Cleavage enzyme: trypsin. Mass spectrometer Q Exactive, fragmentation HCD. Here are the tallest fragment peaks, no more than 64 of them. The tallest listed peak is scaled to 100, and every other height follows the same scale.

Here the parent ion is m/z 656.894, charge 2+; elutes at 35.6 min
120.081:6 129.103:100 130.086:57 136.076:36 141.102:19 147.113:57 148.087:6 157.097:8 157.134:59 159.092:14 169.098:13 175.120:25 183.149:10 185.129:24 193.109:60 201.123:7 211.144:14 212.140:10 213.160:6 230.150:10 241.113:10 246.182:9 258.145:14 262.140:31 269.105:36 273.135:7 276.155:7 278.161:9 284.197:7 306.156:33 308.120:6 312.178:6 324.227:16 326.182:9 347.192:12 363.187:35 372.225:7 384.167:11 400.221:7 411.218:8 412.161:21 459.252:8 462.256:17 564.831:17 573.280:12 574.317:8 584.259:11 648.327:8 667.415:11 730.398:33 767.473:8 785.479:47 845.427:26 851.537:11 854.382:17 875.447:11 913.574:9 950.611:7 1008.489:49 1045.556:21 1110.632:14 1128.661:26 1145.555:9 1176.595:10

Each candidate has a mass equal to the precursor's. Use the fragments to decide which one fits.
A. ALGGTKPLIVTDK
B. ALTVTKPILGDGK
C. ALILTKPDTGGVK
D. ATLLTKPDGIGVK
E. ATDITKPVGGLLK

Which one? A, ALGGTKPLIVTDK. The number of matched b and y ions is 12 for A, 4 for B, 5 for C, 2 for D and 1 for E.

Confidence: confident
Annotation: {"y(1)-H2O": 129.103, "y(1)-NH3": 130.086, "y(1)": 147.113, "a(2)": 157.134, "b(2)": 185.129, "y(2)": 262.140, "PLI internal": 324.227, "y(3)": 363.187, "a(5)": 372.225, "b(5)": 400.221, "y(4)": 462.256, "y(11)^2": 564.831, "y(7)-H2O": 767.473, "y(7)": 785.479, "b(9)": 851.537, "y(8)": 913.574, "b(10)": 950.611, "y(11)": 1128.661}